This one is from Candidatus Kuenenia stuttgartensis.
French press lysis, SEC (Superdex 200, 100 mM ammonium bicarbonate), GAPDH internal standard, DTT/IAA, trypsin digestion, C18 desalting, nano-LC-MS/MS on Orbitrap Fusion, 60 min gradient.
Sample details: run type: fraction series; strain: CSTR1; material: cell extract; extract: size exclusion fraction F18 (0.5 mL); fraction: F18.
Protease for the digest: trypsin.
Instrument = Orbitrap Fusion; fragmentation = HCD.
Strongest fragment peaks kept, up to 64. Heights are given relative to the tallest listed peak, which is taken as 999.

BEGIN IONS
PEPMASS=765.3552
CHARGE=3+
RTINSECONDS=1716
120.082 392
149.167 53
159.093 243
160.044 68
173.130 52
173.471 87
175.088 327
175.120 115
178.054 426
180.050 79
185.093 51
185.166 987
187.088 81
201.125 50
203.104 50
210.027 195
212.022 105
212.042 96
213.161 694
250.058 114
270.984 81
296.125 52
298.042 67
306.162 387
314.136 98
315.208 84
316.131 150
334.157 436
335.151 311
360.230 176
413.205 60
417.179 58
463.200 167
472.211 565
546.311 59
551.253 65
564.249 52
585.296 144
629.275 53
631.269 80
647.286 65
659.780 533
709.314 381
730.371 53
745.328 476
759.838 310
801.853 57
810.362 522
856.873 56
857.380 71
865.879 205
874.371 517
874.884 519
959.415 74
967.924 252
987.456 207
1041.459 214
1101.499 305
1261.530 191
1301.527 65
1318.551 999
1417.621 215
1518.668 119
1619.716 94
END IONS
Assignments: 175.120 y1 +R, 335.151 y2 +C(+57.02), 472.211 y3 +H, 585.296 y4 +I, 745.328 y5 +C(+57.02), 874.371 y6 +E, 987.456 y7 +L, 1101.499 y8 +N, 551.253 y8^2+, 1261.530 y9 +C(+57.02), 631.269 y9^2+, 1318.551 y10 +G, 659.780 y10^2+, 1417.621 y11 +V, 709.314 y11^2+, 1518.668 y12 +T, 759.838 y12^2+, 1619.716 y13 +T, 810.362 y13^2+, 874.884 y14^2+ +E, 967.924 y15^2+ +W, 1041.459 y16^2+ +F, 213.161 b2 +LV, 360.230 b3 +F, 546.311 b4 +W, 1301.527 y10-NH3, 801.853 y13-NH3^2+, 865.879 y14-H2O^2+, 959.415 y15-NH3^2+, 185.166 a2, 173.130 internal-TV-CO, 185.093 internal-TT-H2O, 201.125 internal-TV, 203.104 internal-TT, 306.162 internal-FW-CO, 316.131 internal-WE, 334.157 internal-FW, 417.179 internal-WET, 463.200 internal-FWE, 564.249 internal-FWET, 120.082 imm. F, 159.093 imm. W
Proposed peptides:
1. LVFWETTVGC(+57.02)NLEC(+57.02)IHC(+57.02)R (very strong)
PTMs: carbamidomethylation on C10, carbamidomethylation on C14 and carbamidomethylation on C17 | Formula: C99H152N28O29S3 | Calculated monoisotopic mass: 2293.0442 Da | Precursor error: -0.2 ppm | Share of listed intensity explained: 83% | Bond coverage: 16 of 17 | Observed mass: 2293.044 Da | Residues the ladder does not order: L1-V2